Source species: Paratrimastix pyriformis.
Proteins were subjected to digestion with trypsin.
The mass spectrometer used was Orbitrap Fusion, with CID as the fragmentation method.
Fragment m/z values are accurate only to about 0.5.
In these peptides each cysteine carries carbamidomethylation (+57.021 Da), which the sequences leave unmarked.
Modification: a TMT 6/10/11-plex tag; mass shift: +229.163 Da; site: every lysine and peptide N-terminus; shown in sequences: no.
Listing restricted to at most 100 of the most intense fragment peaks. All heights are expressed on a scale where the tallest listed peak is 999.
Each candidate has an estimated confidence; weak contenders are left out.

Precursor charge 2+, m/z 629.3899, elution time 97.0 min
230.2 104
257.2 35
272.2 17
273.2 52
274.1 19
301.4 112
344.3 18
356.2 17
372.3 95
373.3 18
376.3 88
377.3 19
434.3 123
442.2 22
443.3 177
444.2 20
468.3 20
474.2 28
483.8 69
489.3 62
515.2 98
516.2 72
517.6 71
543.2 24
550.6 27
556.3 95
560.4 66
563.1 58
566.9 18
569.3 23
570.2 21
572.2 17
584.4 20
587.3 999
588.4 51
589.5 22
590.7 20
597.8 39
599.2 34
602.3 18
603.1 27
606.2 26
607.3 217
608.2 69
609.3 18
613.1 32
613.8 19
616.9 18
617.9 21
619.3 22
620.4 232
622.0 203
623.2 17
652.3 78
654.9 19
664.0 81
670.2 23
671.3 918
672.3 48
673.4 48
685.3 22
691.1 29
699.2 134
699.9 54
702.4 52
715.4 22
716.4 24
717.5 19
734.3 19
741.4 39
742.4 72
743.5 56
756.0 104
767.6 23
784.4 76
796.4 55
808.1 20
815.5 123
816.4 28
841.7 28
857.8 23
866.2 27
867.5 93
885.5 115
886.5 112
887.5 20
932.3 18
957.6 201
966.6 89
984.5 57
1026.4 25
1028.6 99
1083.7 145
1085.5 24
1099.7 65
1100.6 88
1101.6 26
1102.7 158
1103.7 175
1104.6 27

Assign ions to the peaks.
mz,ion
587.3,y5
671.3,b5
620.4,prec-18^2
957.6,y9
443.3,b3
1083.7,b9
815.5,y7
885.5,b7
886.5,y8
301.4,b1
372.3,b2
556.3,b4
867.5,b7-18
966.6,b8-18
784.4,b6
984.5,b8
702.4,y6
273.2,a1
588.4,y5+i
672.3,b5+i
257.2,y2-17
816.4,y7+i
474.2,y4
569.3,y5-18
444.2,b3+i
887.5,y8+i

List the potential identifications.
AAALDLTVVR (prob. 99%)

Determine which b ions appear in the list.
b1, b2, b3, b4, b5, b6, b7, b8 and b9.

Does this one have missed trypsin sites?
No missed sites.